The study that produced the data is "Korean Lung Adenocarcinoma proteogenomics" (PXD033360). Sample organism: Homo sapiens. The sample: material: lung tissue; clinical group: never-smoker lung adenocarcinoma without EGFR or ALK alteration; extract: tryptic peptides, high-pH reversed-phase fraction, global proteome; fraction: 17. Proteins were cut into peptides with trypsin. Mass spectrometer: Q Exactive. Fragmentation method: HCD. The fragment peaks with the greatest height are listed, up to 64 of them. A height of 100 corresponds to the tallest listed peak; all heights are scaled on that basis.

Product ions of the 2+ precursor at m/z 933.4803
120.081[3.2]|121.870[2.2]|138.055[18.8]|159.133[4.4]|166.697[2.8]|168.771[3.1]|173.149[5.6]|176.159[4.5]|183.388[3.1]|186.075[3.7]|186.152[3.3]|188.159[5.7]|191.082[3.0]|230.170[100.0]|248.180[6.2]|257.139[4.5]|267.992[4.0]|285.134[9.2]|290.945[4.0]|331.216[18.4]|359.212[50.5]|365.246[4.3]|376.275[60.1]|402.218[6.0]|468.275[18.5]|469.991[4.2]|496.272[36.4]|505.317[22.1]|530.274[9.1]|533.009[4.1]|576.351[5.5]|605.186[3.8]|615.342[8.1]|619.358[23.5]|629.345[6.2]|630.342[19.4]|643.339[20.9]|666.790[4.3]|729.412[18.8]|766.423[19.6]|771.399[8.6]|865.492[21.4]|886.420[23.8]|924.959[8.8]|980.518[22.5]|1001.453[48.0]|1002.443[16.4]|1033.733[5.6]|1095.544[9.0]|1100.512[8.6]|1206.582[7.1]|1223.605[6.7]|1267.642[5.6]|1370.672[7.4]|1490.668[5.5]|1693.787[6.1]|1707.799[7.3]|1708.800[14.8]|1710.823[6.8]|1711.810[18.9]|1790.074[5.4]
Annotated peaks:
y1 376.275
y2 505.317
y3 619.358
y4 766.423
y5 865.492
y6 980.518
y7 1095.544
y8 1223.605
y9 1370.672
b1 359.212
b2 496.272
b3 643.339
b4 771.399
b5 886.420
b6 1001.453
b7 1100.512
b10 1490.668
y8-17 1206.582
a1 331.216
a2 468.275
a3 615.342
precursor-17^2 924.959
internal HF-28 257.139
internal HF 285.134
Imm-F 120.081
cleaved tag 230.170
Peptide: [+229.1629]-EHFQDDVFNEK[+229.1629] (good, 90%)
PTMs: a TMT 6/10/11-plex tag on the N-terminus and a TMT 6/10/11-plex tag on K11 | Chemical formula: C78[13C]8H126N18[15N]2O26 | Precursor error: +5.3 ppm | Share of listed intensity explained: 70% | Backbone bonds with an ion: 10 of 10 | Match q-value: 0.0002 | Precursor neutral mass: 1864.946 Da | Order not fixed by the main ion series: none